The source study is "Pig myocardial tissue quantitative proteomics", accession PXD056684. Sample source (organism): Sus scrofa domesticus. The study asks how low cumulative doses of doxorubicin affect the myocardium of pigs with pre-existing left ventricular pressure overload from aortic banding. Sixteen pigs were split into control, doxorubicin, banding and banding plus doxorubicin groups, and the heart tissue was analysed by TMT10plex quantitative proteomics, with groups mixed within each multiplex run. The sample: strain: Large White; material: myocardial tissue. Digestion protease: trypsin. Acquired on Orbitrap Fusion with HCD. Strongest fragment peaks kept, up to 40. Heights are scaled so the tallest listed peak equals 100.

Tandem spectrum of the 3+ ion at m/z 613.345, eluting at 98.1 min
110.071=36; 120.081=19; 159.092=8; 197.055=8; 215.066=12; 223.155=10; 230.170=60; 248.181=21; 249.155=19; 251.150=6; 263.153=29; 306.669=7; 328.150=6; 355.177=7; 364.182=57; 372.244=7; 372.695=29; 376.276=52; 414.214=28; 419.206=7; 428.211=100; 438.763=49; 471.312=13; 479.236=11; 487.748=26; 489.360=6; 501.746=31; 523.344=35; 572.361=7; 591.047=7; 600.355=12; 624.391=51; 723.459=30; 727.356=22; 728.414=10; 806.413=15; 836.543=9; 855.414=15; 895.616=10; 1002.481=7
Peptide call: [TMT6plex]-TH[Carbamidomethyl]SDQFLVTFK[TMT6plex], favoured
Neutral mass: 1837.013 Da
Fragment annotation:
immonium H	110.07
immonium F	120.08
intact tag	230.17
b2++	263.15
b3++	306.67
b4-H2O++	355.18
b4++	364.18
y1+	376.28
b5-H2O++	419.21
b5++	428.21
b6++	501.75
y2+	523.34
y3+	624.39
y4+	723.46
b4+	727.36
y5+	836.54
b5+	855.41
b6+	1002.48